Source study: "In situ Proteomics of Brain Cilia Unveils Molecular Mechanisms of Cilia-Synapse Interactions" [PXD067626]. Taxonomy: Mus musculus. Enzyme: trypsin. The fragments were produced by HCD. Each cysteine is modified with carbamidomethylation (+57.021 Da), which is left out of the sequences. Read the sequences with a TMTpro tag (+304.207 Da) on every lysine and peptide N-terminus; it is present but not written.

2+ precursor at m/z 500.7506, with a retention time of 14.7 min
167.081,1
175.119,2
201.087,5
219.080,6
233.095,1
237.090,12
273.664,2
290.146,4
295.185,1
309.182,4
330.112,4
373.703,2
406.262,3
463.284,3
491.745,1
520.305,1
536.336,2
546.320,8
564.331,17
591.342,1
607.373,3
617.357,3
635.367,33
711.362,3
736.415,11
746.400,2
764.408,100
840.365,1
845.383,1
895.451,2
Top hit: TGTAEMS - 99%
Modified residues: only the fixed ones | Error: -0.1 ppm | Explained intensity: 88% | Backbone bonds with an ion: 6 of 6 | Measured neutral mass: 999.487 Da | Termini: one end was not made by the enzyme | Order taken from the database: none
Fragment annotation: 201.087 (AE internal) | 219.080 (y2-H2O) | 237.090 (y2) | 406.262 (b1) | 463.284 (b2) | 491.745 (parent-H2O^2+) | 536.336 (a3) | 546.320 (b3-H2O) | 564.331 (b3) | 607.373 (a4) | 617.357 (b4-H2O) | 635.367 (b4) | 736.415 (a5) | 746.400 (b5-H2O) | 764.408 (b5) | 895.451 (b6)